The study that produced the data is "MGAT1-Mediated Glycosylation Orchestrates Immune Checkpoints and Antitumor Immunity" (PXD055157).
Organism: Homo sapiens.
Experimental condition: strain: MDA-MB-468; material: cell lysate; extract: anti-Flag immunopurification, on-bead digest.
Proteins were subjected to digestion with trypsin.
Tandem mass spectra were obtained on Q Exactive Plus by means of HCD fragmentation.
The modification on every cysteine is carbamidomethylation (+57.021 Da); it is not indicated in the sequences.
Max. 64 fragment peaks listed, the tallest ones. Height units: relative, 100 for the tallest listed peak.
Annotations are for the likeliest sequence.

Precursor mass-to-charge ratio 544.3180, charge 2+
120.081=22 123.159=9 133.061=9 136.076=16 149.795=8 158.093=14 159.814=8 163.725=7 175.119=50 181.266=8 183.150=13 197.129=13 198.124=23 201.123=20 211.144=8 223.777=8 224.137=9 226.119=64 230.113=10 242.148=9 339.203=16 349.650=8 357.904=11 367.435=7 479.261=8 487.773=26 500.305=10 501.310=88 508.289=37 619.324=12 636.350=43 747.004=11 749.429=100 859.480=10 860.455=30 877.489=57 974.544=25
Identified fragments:
136.076 → immonium Y
158.093 → y1-NH3
175.119 → y1
183.150 → a2
198.124 → int(PQ-CO)
211.144 → b2
226.119 → int(PQ)
242.148 → int(QL)
339.203 → b3
479.261 → y8-NH3(2+)
487.773 → y8(2+)
508.289 → y4
619.324 → y5-NH3
636.350 → y5
749.429 → y6
860.455 → y7-NH3
877.489 → y7
974.544 → y8
Peptide: IPQLQGYLR
Reliability: 99%
Calculated monoisotopic mass: 1086.6186 Da; Precursor mass error: +2.6 ppm; Explained intensity: 67%; Cleavages seen: 6 of 8; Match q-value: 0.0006; Protein match: Large ribosomal subunit protein eL6 (RPL6, Q02878); Location: 264-272; Observed mass: 1086.621 Da; Residues whose order the peaks leave open: G6-L8